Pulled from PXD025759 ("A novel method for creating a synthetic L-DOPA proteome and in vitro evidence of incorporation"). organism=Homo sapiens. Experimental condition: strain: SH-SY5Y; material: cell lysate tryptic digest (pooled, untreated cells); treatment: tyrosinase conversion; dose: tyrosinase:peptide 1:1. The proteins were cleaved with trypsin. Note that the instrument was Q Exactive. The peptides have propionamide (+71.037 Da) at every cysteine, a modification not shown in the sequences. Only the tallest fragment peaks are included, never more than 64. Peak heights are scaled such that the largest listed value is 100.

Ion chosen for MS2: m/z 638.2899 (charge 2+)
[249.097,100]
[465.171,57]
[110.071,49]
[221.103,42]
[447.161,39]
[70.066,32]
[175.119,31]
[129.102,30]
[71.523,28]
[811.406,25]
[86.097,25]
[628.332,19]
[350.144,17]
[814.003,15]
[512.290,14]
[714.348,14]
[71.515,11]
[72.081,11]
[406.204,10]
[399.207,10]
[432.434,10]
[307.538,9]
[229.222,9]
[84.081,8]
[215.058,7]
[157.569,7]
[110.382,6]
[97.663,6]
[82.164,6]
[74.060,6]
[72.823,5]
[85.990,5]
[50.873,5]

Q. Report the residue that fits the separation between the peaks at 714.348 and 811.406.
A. The step is 97.058; proline (P) has residue mass 97.053 and matches it.

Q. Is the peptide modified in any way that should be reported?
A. Yes. On the peptide: cyclisation to pyroglutamate on the N-terminus.

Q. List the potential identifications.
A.
1. (-17.03)-QHTDPSDLHSR [99%]

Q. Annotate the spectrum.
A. {"y1": 175.119, "y3": 399.207, "y4": 512.290, "y6": 714.348, "y7": 811.406, "y7^2": 406.204, "b2": 249.097, "b3": 350.144, "b4": 465.171, "b4-18": 447.161, "a2": 221.103, "immonium P": 70.066, "immonium T": 74.060, "immonium L/I": 86.097, "immonium H": 110.071}

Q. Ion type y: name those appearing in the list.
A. y1, y3, y4, y6 and y7.

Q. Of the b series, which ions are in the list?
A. b2, b3 and b4.